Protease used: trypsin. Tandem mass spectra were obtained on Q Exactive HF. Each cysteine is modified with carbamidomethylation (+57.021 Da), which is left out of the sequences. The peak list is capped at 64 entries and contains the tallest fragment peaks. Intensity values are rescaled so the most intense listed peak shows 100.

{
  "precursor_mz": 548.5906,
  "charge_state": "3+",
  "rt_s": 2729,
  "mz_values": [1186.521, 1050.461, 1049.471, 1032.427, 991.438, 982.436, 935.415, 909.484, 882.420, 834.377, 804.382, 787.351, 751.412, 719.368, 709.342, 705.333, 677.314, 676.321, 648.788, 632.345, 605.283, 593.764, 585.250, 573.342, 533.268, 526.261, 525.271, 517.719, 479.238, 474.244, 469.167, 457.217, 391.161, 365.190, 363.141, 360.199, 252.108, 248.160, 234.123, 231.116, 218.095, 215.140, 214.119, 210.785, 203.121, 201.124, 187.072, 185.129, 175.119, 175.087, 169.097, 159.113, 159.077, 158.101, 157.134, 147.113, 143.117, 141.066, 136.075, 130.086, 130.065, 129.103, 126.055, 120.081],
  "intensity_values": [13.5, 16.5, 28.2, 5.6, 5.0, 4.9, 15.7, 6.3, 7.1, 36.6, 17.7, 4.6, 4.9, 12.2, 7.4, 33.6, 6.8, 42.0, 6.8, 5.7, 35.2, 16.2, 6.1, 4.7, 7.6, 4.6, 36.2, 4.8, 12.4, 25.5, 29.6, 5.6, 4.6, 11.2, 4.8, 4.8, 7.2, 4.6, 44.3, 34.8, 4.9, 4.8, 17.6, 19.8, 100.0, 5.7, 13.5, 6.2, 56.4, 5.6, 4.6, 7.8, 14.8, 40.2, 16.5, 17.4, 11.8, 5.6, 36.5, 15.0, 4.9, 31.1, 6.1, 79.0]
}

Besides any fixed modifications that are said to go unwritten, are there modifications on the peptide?
No, nothing to report.

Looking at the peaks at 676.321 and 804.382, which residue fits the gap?
gap=128.061; residue=glutamine (Q); residue mass=128.059

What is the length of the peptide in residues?
Peptide length = 14 residues.

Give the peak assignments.
y1 +R: 175.119
y3 +AN: 360.199
y4 +N: 474.244
y5 +M: 605.283
y6 +A: 676.321
y7 +Q: 804.382
y8 +M: 935.415
y9 +N: 1049.471
y10 +H: 1186.521
y10++: 593.764
b2 +MV: 231.116
b6: 709.342
y4-NH3: 457.217
y7-NH3: 787.351
y9-NH3: 1032.427
y10-NH3++: 585.250
a2: 203.121
int. VQHN: 479.238

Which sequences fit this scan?
MVVQHNMQAMNANR (prob. 99%)

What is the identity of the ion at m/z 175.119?
m/z 175.119 represents y1, namely the last residue (R), charge 1+.

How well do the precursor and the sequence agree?
The m/z calculates to 548.5903, so the error is +0.6 ppm.

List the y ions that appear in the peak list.
y1, y3, y4, y5, y6, y7, y8, y9 and y10.

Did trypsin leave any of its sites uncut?
The peptide contains none.